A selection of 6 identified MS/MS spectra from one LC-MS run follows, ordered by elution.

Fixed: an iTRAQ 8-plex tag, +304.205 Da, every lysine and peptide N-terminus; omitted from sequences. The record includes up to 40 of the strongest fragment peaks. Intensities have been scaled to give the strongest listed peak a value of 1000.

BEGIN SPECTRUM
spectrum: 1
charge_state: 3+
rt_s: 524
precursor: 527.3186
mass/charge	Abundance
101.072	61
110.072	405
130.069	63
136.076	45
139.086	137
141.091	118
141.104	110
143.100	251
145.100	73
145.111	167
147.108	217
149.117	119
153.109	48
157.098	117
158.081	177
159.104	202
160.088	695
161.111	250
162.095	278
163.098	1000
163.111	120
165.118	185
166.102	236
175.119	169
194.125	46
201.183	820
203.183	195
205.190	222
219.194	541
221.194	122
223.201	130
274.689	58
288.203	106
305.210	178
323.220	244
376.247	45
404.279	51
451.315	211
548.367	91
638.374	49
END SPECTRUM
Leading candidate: REQGLSGPK, 90%
Formula: C54[13C]14H118N20[15N]2O20
Error: +2.3 ppm
From protein: Reticulon (A0A3Q1F6M1)
Peak identities: 101.072 -> immonium Q | 274.689 -> y_2^2 | 305.210 -> whole tag | 451.315 -> y_1 | 548.367 -> y_2

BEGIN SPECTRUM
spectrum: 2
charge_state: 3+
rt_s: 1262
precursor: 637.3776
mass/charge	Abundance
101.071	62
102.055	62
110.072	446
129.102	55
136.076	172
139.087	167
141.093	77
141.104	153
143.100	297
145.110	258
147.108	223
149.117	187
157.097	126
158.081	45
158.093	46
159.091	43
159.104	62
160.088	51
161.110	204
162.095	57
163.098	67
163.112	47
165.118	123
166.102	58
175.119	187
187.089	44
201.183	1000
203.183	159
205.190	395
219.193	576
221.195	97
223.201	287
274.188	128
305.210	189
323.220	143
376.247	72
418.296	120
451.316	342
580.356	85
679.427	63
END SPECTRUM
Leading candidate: IRDNVESIVEK, 90%
Formula: C69[13C]14H144N22[15N]2O26
Error: +0.8 ppm
From protein: Apolipoprotein Eb (A0A3Q1F5C2)
Peak identities: 102.055 -> immonium E | 305.210 -> whole tag | 418.296 -> b_1 | 451.316 -> y_1 | 580.356 -> y_2 | 679.427 -> y_3

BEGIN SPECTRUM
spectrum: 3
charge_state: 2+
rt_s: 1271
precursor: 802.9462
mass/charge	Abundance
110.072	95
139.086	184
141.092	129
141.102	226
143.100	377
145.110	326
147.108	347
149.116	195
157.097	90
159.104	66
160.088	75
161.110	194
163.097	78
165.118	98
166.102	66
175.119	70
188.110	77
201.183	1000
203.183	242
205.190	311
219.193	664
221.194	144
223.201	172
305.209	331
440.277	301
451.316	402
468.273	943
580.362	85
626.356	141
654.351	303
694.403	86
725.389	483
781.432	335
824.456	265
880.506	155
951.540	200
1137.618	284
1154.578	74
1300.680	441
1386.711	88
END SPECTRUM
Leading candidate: YWAVSNEK, 99%
Formula: C60[13C]14H113N17[15N]2O20
Error: -2.6 ppm
Peak identities: 305.209 -> whole tag | 440.277 -> a_1 | 451.316 -> y_1 | 468.273 -> b_1 | 580.362 -> y_2 | 626.356 -> a_2 | 654.351 -> b_2 | 694.403 -> y_3 | 725.389 -> b_3 | 781.432 -> y_4 | 824.456 -> b_4 | 880.506 -> y_5 | 951.540 -> y_6 | 1137.618 -> y_7 | 1154.578 -> b_7

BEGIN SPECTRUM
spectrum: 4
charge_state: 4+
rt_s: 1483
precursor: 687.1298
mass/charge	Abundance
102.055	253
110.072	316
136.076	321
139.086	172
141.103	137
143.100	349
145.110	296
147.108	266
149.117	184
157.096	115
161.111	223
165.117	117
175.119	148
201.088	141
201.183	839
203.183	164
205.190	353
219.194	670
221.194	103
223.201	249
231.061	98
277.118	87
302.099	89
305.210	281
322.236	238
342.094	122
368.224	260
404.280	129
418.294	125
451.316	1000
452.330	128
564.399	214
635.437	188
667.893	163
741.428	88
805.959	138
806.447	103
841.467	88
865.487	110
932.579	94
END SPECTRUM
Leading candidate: KGPDGLSAFEAAENDAIK, 90%
Formula: C100[13C]21H197N30[15N]3O38
Error: -7.7 ppm
From protein: Myotrophin (A0A3Q1EQK5)
Peak identities: 102.055 -> immonium E | 305.210 -> whole tag | 451.316 -> y_1 | 564.399 -> y_2 | 635.437 -> y_3 | 667.893 -> b_8^2 | 741.428 -> b_9^2 | 841.467 -> b_11^2

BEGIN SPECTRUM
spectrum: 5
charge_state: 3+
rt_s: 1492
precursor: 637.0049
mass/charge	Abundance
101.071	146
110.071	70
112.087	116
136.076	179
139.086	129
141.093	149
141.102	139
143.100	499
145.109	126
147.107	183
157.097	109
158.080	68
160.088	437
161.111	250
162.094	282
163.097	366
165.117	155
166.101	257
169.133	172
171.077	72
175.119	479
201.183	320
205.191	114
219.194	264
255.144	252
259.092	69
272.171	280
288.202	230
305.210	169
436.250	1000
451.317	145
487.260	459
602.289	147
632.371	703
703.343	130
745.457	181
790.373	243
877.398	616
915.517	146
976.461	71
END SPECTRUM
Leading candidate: MPVLSTVSSTDSQPR, 99%
Formula: C73[13C]7H137N22[15N]O28S
Error: -0.0 ppm
From protein: Microtubule-associated protein 1Ab (A0A3Q1EYE7)
Peak identities: 101.071 -> immonium Q | 112.087 -> immonium R-NH3 | 175.119 -> y_1 | 255.144 -> y_2-NH3 | 272.171 -> y_2 | 305.210 -> whole tag | 436.250 -> b_1 | 487.260 -> y_4 | 602.289 -> y_5 | 632.371 -> b_3 | 703.343 -> y_6 | 745.457 -> b_4 | 790.373 -> y_7 | 877.398 -> y_8 | 915.517 -> b_6-H2O | 976.461 -> y_9

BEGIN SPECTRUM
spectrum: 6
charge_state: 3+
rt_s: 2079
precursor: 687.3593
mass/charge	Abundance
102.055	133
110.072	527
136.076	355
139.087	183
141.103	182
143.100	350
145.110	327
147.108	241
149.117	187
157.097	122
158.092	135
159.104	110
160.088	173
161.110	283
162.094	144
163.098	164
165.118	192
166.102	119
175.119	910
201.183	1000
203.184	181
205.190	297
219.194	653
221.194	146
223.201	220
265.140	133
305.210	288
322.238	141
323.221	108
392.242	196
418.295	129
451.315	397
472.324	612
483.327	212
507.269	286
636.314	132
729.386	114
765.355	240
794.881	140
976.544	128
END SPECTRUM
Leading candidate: SDEEYRELFDLALR, 99%
Formula: C84[13C]7H142N23[15N]O30
Error: +1.5 ppm
Peak identities: 102.055 -> immonium E | 136.076 -> immonium Y | 158.092 -> y_1-NH3 | 175.119 -> y_1 | 305.210 -> whole tag | 392.242 -> b_1 | 472.324 -> y_4 | 507.269 -> b_2 | 636.314 -> b_3 | 765.355 -> b_4 | 794.881 -> b_10^2 | 976.544 -> y_8

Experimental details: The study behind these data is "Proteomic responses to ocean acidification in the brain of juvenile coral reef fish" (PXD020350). The origin of the sample is Acanthochromis polyacanthus. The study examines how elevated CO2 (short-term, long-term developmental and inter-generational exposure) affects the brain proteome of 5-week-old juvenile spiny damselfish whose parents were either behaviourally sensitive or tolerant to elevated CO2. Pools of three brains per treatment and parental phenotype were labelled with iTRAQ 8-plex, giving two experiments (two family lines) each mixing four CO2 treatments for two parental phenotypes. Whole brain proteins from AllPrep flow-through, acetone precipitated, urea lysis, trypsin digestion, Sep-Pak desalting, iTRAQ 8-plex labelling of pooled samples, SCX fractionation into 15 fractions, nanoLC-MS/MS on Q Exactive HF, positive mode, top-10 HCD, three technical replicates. Recorded for this sample: material: whole brain; time: juvenile, 5 weeks old; extract: protein, tryptic peptides, SCX fractionated; mixed channels: control and elevated CO2 (short-term, long-term, inter-generational) for sensitive and tolerant parental phenotypes. Cleaved with trypsin. Measured on Q Exactive HF.